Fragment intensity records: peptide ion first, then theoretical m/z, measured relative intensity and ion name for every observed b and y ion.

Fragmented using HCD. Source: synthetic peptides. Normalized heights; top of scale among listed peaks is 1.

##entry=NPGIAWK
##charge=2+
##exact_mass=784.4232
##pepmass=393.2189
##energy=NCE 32
Peak m/z	Relative intensity	Annotation
147.11	0.66	y1
212.10	0.22	b2
269.12	0.06	b3
333.19	0.67	y2
336.20	1.00	y6++
404.23	0.72	y3
453.25	0.03	b5
517.31	0.45	y4
574.33	0.90	y5
639.32	0.07	b6
671.39	0.18	y6

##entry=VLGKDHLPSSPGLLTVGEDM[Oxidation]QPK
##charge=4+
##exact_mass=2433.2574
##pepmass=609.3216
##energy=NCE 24
Peak m/z	Relative intensity	Annotation
147.11	0.01	y1
213.16	0.07	b2
244.17	0.07	y2
270.18	0.01	b3
325.68	0.01	b6++
372.22	0.01	y3
382.17	0.01	y6++
382.23	0.06	b7++
410.68	0.07	y7++
434.58	0.01	b13+++
460.21	0.21	y8++
472.27	0.05	b14+++
505.96	0.19	b15+++
510.74	0.09	y9++
517.79	0.01	b10++
519.26	0.06	y4
557.99	0.02	b17+++
567.28	0.03	y10++
594.82	0.18	b12++
634.29	0.15	y5
650.36	0.04	b6
651.36	0.72	b13++
707.91	0.44	b14++
758.43	0.42	b15++
763.33	0.16	y6
763.45	0.09	b7
807.96	0.03	b16++
820.35	1.00	y7
836.48	0.02	b17++
901.00	0.01	b18++
919.42	0.19	y8
958.51	0.01	b19++
1020.47	0.10	y9
1034.56	0.02	b10
1133.55	0.01	y10

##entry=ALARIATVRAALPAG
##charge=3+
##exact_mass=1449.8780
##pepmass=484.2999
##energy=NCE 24
Peak m/z	Relative intensity	Annotation
147.08	0.01	y2
185.13	0.01	b2
244.13	0.07	y3
256.17	0.01	b3
357.21	0.01	y4
428.25	0.01	y5
476.81	0.01	b9++
512.32	0.01	b10++
547.84	0.06	b11++
604.39	1.00	b12++
633.89	0.01	y13++
688.43	0.07	b14++
690.43	0.01	y14++
754.46	0.01	y8

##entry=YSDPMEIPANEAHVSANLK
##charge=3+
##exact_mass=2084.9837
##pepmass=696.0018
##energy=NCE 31
Peak m/z	Relative intensity	Annotation
147.11	0.07	y1
251.10	0.07	b2
260.20	0.03	y2
366.13	0.09	b3
374.24	0.03	y3
384.72	0.04	y7++
420.24	0.03	y8++
445.28	0.02	y4
463.18	0.02	b4
484.76	0.01	y9++
532.31	0.12	y5
541.78	0.06	y10++
577.30	0.04	y11++
594.22	0.01	b5
625.83	1.00	y12++
631.38	0.09	y6
682.37	0.19	y13++
723.27	0.03	b6
746.89	0.07	y14++
768.44	0.11	y7
812.41	0.06	y15++
836.35	0.02	b7
839.47	0.07	y8
860.94	0.08	y16++
918.45	0.02	y17++
968.52	0.03	y9
1082.56	0.04	y10
1153.60	0.04	y11
1250.65	0.37	y12
1363.73	0.02	y13
1492.78	0.02	y14

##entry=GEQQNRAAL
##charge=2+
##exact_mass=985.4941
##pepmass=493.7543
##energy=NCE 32
Peak m/z	Relative intensity	Annotation
132.10	0.45	y1
187.07	0.56	b2
203.14	0.24	y2
274.18	0.01	y3
315.13	0.15	b3
357.17	0.07	b6++
392.69	0.06	b7++
400.72	0.05	y7++
428.21	0.03	b8++
430.28	0.20	y4
443.19	0.02	b4
544.32	0.75	y5
672.38	1.00	y6
713.33	0.22	b6
784.37	0.30	b7
800.44	0.83	y7
855.41	0.26	b8

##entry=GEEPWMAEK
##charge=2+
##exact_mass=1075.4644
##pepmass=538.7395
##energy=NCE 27
Peak m/z	Relative intensity	Annotation
147.11	0.15	y1
187.07	0.57	b2
316.11	0.16	b3
347.19	0.09	y3
381.19	0.27	y6++
478.23	0.19	y4
664.31	0.15	y5
761.37	1.00	y6
890.41	0.28	y7

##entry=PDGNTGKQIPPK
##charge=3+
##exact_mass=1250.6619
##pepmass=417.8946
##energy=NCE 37
Peak m/z	Relative intensity	Annotation
147.11	0.18	y1
213.09	0.15	b2
244.17	0.73	y2
270.11	0.08	b3
341.22	1.00	y3
384.15	0.07	b4
399.69	0.10	b8++
454.30	0.03	y4
456.23	0.03	b9++
485.20	0.02	b5
542.22	0.04	b6
582.36	0.01	y5
670.32	0.17	b7
767.48	0.03	y7
798.37	0.09	b8
911.46	0.01	b9

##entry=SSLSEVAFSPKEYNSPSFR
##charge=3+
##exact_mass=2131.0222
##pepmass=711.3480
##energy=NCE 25
Peak m/z	Relative intensity	Annotation
175.07	0.18	b2
175.12	0.03	y1
253.64	0.02	y4++
288.16	0.09	b3
297.16	0.01	y5++
354.18	0.01	y6++
375.19	0.10	b4
409.22	0.01	y3
504.23	0.06	b5
506.27	0.09	y4
564.28	0.04	y9++
593.30	0.06	y5
603.30	0.05	b6
612.80	0.25	y10++
656.32	0.34	y11++
674.34	0.03	b7
707.35	0.06	y6
729.85	0.37	y12++
765.37	0.77	y13++
814.91	0.55	y14++
821.40	0.02	b8
870.41	0.08	y7
879.43	0.33	y15++
908.44	0.01	b9
922.94	1.00	y16++
979.49	0.30	y17++
999.45	0.03	y8
1023.00	0.02	y18++
1224.60	0.06	y10
1311.63	0.03	y11

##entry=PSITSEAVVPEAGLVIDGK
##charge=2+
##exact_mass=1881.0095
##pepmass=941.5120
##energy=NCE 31
Peak m/z	Relative intensity	Annotation
147.11	0.02	y1
185.09	0.24	b2
204.13	0.13	y2
298.18	0.18	b3
319.16	0.14	y3
399.22	0.23	b4
432.25	0.17	y4
486.26	0.09	b5
531.31	0.14	y5
549.31	0.01	y11++
615.30	0.13	b6
644.40	0.03	y6
686.34	0.30	b7
701.42	0.10	y7
772.46	0.11	y8
785.40	0.28	b8
884.47	0.17	b9
901.50	0.02	y9
998.55	1.00	y10
1097.62	0.36	y11
1110.57	0.01	b11
1181.60	0.01	b12
1196.69	0.16	y12
1238.63	0.01	b13
1267.73	0.14	y13
1351.71	0.01	b14
1396.77	0.05	y14
1483.80	0.08	y15
1584.85	0.06	y16

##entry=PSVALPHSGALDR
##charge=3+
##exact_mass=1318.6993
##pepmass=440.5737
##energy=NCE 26
Peak m/z	Relative intensity	Annotation
175.12	0.33	y1
185.09	0.47	b2
266.15	0.11	y5++
284.16	0.10	b3
351.70	0.19	b7++
355.20	0.15	b4
378.19	0.13	y7++
395.22	0.13	b8++
403.23	0.06	y3
426.72	1.00	y8++
468.28	0.14	b5
474.27	0.08	y4
483.26	0.17	y9++
518.78	0.29	y10++
531.29	0.23	y5
565.33	0.13	b6
568.31	0.46	y11++
611.83	0.57	y12++
618.32	0.64	y6
755.38	0.14	y7
852.43	0.47	y8

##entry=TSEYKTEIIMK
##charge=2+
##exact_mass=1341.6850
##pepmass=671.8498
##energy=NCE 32
Peak m/z	Relative intensity	Annotation
147.11	1.00	y1
189.09	0.17	b2
278.15	0.79	y2
318.13	0.37	b3
391.24	0.10	y3
504.32	0.11	y4
513.29	0.12	y8++
621.33	0.43	y10++
734.41	0.73	y6
839.38	0.66	b7
862.51	0.63	y7
952.46	0.65	b8
1025.57	0.54	y8
1065.55	0.30	b9
1154.61	0.15	y9